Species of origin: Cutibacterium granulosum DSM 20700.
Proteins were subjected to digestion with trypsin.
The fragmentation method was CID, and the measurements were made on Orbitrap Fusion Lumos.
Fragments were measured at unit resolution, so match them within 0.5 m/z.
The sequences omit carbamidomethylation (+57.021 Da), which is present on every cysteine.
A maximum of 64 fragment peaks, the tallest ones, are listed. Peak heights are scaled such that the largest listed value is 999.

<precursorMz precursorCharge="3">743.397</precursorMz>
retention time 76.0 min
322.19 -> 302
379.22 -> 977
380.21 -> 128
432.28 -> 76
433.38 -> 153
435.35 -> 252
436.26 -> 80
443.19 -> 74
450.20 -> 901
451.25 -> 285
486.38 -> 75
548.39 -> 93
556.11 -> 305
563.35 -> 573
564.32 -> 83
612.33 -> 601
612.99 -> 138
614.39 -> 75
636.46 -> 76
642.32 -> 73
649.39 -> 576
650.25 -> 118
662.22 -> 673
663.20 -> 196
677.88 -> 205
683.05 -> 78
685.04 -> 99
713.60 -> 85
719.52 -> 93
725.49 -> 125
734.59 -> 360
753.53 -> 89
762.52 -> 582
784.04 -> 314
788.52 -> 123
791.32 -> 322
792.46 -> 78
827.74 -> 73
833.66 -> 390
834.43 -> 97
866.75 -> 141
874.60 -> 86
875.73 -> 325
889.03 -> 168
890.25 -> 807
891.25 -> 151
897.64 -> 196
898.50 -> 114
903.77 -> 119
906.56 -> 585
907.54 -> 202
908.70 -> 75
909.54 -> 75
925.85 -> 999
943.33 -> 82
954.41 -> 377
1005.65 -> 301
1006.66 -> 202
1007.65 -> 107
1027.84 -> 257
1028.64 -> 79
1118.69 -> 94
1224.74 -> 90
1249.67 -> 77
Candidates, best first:
#1 KLTAEHDAIMIVDEVLAGFR (0.99)
Mods: none
Formula: C99H162N26O30S
Intensity explained: 65%
Backbone bonds with an ion: 12 of 19
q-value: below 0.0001
Observed mass: 2227.169 Da
Residues the ladder does not order: K1-T3, A4-I9
Ion assignments: y2+ (322.19); y3+ (379.22); y4+ (450.20); y5+ (563.35); y7+ (791.32); y8+ (906.56); y9+ (1005.65); y10+ (1118.69); y11+ (1249.67); y17++ (943.33); b11++ (612.33); b13++ (719.52); b14++ (784.04); b15++ (833.66); b16++ (890.25); b17++ (925.85); b18++ (954.41); b18+++ (636.46); b19++ (1027.84); y4-H2O+ (432.28); b10++ or b15+++ (556.11); y6+ or b12++ (662.22); y3+ isotope (380.21); y4+ isotope (451.25); y5+ isotope (564.32); y7+ isotope (792.46); y8+ isotope (907.54); y9+ isotope (1006.66)